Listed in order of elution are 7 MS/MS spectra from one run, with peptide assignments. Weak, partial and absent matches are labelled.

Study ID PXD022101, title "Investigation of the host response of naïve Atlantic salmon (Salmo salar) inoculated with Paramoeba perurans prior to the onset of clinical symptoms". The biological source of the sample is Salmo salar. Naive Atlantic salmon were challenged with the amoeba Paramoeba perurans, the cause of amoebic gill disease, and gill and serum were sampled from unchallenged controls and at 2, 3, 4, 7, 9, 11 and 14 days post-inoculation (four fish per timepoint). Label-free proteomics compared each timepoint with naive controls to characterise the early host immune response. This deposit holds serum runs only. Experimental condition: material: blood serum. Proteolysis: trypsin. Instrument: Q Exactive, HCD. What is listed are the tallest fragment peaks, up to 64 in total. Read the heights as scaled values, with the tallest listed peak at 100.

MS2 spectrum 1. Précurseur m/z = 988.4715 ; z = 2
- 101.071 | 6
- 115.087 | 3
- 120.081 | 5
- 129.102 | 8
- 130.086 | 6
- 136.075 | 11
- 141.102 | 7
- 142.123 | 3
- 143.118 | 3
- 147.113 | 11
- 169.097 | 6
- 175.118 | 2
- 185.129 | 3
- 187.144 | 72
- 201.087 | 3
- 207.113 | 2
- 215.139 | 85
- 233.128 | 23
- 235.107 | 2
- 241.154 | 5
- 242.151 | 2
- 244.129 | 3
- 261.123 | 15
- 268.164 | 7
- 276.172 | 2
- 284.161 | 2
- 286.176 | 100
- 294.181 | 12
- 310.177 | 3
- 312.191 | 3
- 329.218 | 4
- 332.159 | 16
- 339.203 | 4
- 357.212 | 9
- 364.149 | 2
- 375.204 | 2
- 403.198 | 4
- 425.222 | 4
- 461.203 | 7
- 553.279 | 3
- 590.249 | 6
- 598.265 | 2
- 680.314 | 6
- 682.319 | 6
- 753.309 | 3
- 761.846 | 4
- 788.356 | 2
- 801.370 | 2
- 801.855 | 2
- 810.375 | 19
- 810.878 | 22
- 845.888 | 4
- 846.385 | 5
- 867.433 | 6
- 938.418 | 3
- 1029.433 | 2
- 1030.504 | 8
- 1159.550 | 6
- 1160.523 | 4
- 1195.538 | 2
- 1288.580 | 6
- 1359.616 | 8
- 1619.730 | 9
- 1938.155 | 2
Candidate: TLAAPYAEEYK(+57.02)EQMFK
Probability correct: 40%
Alternative assignments: anything else [60%]
Peak labels: imm Q (101.07), imm F (120.08), y1-H2O (129.10), y1-NH3 (130.09), imm Y (136.08), int AP-CO (141.10), y1 (147.11), int AP (169.10), int LA (185.13), a2 (187.14), int AE (201.09), int YA-CO (207.11), b2 (215.14), int PY-CO (233.13), int YA (235.11), int PY (261.12), b3-H2O (268.16), y2-H2O (276.17), b3 (286.18), y2 (294.18), a4 (329.22), int APY (332.16), b4-H2O (339.20), b4 (357.21), int YAE (364.15), int AAPY (403.20), y3 (425.22), int PYAE (461.20), y4 (553.28), y10 2+ (680.31), y5 (682.32), int PYAEEY (753.31), y11 2+ (761.85), y12-H2O 2+ (801.37), y12-NH3 2+ (801.86), y12 2+ (810.38), y12 2+ iso1 (810.88), y13 2+ (845.89), y13 2+ iso1 (846.39), y6 (867.43), y7 (1030.50), y8 (1159.55), y9 (1288.58), y10 (1359.62), y12 (1619.73)

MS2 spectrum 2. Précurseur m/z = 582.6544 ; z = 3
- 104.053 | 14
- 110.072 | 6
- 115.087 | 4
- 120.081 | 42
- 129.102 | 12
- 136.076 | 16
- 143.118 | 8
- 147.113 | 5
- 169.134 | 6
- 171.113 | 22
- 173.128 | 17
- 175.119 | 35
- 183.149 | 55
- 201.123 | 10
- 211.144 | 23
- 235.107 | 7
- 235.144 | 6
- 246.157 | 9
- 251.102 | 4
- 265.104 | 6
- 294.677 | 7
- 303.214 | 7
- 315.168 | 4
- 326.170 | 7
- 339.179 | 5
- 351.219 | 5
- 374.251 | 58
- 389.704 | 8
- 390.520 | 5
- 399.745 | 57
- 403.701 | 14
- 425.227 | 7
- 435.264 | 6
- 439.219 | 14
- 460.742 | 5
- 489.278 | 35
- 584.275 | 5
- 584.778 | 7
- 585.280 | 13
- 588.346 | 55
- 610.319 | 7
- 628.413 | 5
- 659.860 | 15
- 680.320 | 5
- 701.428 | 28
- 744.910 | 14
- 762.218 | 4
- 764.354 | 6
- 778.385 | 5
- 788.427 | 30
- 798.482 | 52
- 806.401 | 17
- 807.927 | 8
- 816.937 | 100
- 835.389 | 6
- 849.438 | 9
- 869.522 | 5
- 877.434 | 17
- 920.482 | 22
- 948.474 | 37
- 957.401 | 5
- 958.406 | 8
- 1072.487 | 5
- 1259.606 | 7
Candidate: IGSGLVQEAAPLVDKAR plus a sodium ion in place of a proton (+21.982 Da), site not determined
Probability correct: 90%
Peak labels: a2 (143.12), b2 (171.11), y1 (175.12), int PL-CO (183.15), int PL (211.14), y2 (246.16), y5 2+ (294.68), b4 (315.17), y6 2+ (351.22), y3 (374.25), y7 2+ (399.75), y8 2+ (435.26), y4 (489.28), y5 (588.35), y11 2+ (610.32), y12 2+ (659.86), y6 (701.43), y14 2+ (744.91), y15 2+ (788.43), y7 (798.48), b8 (806.40), y16-H2O 2+ (807.93), y16 2+ (816.94), a9 (849.44), y8 (869.52), b9 (877.43), a10 (920.48), b10 (948.47)

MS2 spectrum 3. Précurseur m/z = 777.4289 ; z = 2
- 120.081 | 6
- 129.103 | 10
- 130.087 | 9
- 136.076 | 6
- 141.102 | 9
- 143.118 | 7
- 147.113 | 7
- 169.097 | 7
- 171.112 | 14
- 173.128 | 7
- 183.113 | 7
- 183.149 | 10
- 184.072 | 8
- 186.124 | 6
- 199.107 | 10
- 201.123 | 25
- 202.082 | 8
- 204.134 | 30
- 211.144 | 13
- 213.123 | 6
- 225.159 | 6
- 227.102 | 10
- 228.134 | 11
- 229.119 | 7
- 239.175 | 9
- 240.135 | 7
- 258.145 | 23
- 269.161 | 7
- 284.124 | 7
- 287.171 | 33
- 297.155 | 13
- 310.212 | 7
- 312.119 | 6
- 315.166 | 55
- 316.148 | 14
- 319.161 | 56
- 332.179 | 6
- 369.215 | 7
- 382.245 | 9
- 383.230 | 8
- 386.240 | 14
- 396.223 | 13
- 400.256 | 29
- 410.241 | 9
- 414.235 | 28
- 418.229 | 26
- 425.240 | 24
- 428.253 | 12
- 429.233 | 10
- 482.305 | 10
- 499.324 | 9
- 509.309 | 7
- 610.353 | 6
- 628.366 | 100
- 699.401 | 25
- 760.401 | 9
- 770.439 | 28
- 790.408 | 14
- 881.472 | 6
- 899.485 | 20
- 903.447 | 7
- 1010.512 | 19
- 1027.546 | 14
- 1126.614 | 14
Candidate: IGSGLVQEAAPLVDK(+57.02)
Probability correct: 45%
Alternative assignments: IGSGLVQEAAPLVD(+57.02)K [30%]; anything else [25%]
Peak labels, taking the likeliest candidate: int AP-CO (141.10), a2 (143.12), int AP (169.10), b2 (171.11), int PL-CO (183.15), int GSG-H2O (184.07), y1-H2O (186.12), int GSG (202.08), y1 (204.13), int PL (211.14), int VQ (228.13), b3-H2O (240.14), b3 (258.15), a4 (287.17), b4-H2O (297.16), int PLV (310.21), b4 (315.17), y2 (319.16), a5 (400.26), b5-H2O (410.24), y3 (418.23), int PLVD (425.24), b5 (428.25), b6-H2O (509.31), y5-H2O (610.35), y5 (628.37), y6 (699.40), y7 (770.44), y8-H2O (881.47), y8 (899.49), y9-NH3 (1010.51), y9 (1027.55), y10 (1126.61)

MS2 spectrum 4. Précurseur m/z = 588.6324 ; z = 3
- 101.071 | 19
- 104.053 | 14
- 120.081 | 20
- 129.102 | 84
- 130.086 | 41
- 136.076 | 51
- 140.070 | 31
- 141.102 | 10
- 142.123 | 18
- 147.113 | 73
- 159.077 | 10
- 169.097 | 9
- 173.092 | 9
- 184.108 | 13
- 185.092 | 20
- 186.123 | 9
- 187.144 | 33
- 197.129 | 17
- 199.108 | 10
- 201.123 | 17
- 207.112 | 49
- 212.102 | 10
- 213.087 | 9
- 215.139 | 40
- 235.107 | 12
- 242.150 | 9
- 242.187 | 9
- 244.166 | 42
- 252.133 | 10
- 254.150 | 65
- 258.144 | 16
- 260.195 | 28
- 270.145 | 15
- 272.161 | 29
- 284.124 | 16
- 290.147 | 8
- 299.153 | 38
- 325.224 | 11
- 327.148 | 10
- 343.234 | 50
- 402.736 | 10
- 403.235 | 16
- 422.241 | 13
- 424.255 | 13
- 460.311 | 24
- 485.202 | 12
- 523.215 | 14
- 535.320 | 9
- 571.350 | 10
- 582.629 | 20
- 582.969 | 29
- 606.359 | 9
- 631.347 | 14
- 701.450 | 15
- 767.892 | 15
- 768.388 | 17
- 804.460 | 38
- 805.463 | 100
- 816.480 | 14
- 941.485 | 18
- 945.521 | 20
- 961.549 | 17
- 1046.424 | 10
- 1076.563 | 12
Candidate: QTSADK(+57.02)MEDLQSLLK
Probability correct: 75%
Alternative assignments: anything else [25%]
Peak labels: a1 (101.07), imm M (104.05), y1-H2O (129.10), y1-NH3 (130.09), y1 (147.11), y3 2+ (187.14), b2-H2O (212.10), b2-NH3 (213.09), y2-H2O (242.19), y2 (260.20), y4 (460.31), b5-H2O (485.20), b9-H2O 2+ (523.22), y5-NH3 (571.35), p-H2O 3+ (582.63), p-H2O 3+ iso1 (582.97), y10 2+ (631.35), y6 (701.45), y13 2+ (767.89), y13 2+ iso1 (768.39), y7 (816.48), y8 (945.52), y9 (1076.56)

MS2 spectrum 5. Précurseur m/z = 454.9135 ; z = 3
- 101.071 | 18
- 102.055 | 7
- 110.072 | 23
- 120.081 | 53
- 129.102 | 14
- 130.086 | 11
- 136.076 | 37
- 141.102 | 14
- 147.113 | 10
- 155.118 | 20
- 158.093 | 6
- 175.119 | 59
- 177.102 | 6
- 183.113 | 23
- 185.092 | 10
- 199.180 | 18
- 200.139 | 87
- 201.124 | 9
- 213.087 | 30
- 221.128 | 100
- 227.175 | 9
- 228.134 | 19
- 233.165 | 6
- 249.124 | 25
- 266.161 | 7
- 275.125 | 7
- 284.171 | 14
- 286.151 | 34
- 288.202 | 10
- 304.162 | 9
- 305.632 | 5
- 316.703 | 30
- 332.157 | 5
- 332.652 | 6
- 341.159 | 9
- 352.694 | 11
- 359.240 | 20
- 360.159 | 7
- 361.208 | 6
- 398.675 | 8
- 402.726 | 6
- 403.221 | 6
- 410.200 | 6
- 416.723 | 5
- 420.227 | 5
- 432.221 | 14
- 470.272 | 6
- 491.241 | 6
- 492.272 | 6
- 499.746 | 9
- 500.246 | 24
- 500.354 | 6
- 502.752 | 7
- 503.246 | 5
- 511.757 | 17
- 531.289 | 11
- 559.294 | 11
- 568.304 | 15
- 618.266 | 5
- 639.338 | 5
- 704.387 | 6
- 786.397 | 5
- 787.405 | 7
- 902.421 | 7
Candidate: NILILDQVQER, carrying a sodium ion in place of a proton (+21.982 Da) at an undetermined site
Probability correct: 90%
From protein: Complement factor H (LOC106595673, A0ABM3CBC1)
Location: 648-658
Peak labels: imm Q (101.07), imm E (102.06), y1-NH3 (158.09), y1 (175.12), a2 (200.14), b2 (228.13), y2-H2O (286.15), y2 (304.16), y6 2+ (398.68), y3 (432.22), y8-H2O 2+ (502.75), y8-NH3 2+ (503.25), y8 2+ (511.76), y4 (531.29), y9-H2O 2+ (559.29), y9 2+ (568.30), b6 (704.39)

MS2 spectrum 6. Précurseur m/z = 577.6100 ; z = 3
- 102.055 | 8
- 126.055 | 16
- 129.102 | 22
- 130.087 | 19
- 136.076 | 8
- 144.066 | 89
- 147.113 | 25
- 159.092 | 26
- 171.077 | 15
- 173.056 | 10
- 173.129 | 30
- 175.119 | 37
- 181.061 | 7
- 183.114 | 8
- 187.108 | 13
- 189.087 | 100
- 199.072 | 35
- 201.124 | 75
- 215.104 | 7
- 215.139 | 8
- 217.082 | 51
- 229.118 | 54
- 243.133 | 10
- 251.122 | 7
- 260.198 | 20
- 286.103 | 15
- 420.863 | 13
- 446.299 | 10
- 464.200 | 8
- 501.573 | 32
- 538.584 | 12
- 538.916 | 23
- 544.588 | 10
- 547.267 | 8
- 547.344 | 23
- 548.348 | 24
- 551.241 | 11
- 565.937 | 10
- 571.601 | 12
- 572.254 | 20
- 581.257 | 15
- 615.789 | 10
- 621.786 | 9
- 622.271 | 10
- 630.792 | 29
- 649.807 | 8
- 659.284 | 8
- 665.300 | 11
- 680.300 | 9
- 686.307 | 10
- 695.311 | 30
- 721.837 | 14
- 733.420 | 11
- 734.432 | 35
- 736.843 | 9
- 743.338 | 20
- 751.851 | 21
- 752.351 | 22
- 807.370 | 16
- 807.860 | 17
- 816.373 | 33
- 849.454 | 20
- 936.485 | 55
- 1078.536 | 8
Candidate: unassigned

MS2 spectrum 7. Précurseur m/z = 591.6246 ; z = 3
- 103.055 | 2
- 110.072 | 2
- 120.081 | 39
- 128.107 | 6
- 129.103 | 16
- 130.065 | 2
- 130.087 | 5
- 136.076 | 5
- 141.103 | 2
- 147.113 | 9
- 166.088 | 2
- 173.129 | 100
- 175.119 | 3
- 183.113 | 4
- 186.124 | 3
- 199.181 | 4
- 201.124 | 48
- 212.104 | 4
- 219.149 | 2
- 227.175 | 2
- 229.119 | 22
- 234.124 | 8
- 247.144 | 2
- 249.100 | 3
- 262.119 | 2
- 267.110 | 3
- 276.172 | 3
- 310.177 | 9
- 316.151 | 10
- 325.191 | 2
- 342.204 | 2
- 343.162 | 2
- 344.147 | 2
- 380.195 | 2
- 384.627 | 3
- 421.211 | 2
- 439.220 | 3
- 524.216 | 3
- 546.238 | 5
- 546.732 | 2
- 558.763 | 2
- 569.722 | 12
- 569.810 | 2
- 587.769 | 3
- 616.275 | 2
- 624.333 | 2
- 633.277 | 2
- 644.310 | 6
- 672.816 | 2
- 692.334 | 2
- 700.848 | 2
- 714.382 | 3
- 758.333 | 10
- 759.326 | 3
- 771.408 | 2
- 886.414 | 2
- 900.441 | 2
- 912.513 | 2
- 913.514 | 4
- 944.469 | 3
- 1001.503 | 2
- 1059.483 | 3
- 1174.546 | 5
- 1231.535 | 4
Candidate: SIDLLDDTEFK(+57.02)EYK
Probability correct: 75%
Alternative assignments: anything else [25%]
Peak labels: imm F (120.08), y1-H2O (129.10), y1-NH3 (130.09), imm Y (136.08), y1 (147.11), a2 (173.13), b2-H2O (183.11), int LL-CO (199.18), b2 (201.12), int LL (227.18), int ID (229.12), y2 (310.18), b3 (316.15), int IDL (342.20), int LDD (344.15), y3-H2O (421.21), y3 (439.22), y8 2+ (558.76), y9 2+ (616.28), y4 (624.33), y10 2+ (672.82), y5 (771.41), y6 (900.44), y7 (1001.50), y9 (1231.54)